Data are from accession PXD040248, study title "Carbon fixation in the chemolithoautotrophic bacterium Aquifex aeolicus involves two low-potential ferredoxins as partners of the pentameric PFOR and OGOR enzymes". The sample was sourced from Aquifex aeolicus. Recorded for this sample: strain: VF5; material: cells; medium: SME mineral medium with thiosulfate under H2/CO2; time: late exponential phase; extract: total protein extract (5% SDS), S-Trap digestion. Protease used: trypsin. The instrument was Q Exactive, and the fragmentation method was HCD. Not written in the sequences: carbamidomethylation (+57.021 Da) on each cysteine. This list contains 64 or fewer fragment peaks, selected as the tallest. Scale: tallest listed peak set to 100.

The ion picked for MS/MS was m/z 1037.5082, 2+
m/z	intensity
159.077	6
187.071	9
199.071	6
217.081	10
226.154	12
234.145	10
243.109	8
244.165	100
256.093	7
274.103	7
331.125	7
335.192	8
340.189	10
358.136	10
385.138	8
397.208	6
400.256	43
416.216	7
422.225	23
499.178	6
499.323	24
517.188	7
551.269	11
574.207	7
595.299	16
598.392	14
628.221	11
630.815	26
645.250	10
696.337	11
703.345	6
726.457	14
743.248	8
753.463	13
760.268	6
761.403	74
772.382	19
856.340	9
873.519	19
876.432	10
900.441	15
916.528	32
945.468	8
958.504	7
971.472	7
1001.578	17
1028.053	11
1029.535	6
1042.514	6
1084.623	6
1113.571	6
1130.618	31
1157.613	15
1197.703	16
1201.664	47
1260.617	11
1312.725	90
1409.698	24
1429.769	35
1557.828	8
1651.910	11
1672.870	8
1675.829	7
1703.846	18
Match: DASENQDLAEQFQVVGVPK (firm, 99%)
Mods: none
Molecular formula: C89H140N24O33
Theoretical neutral mass: 2073.0015 Da
Share of listed intensity explained: 48%
Bonds covered: 14 of 18
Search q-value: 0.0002
Protein: Glutaredoxin-like protein (gua, O66753)
Protein positions: 174-192
Neutral mass: 2073.002 Da
Specificity: one end was not made by the enzyme
Order not fixed by the main ion series: D1-A2, E4-N5, G16-V17, P18-K19
Ion assignments: 159.077 a2, 187.071 b2, 199.071 SE-H2O internal, 217.081 SE internal, 226.154 y2-H2O, 243.109 NQ internal, 244.165 y2, 256.093 b3-H2O, 274.103 b3, 331.125 SEN internal, 358.136 NQD internal, 385.138 b4-H2O, 400.256 y4, 499.178 b5-H2O, 499.323 y5, 517.188 b5, 598.392 y6, 628.221 b6-NH3, 645.250 b6, 726.457 y7, 743.248 b7-NH3, 760.268 b7, 856.340 b8-NH3, 873.519 y8, 971.472 y18-NH3++, 1001.578 y9, 1130.618 y10, 1201.664 y11, 1429.769 y13, 1557.828 y14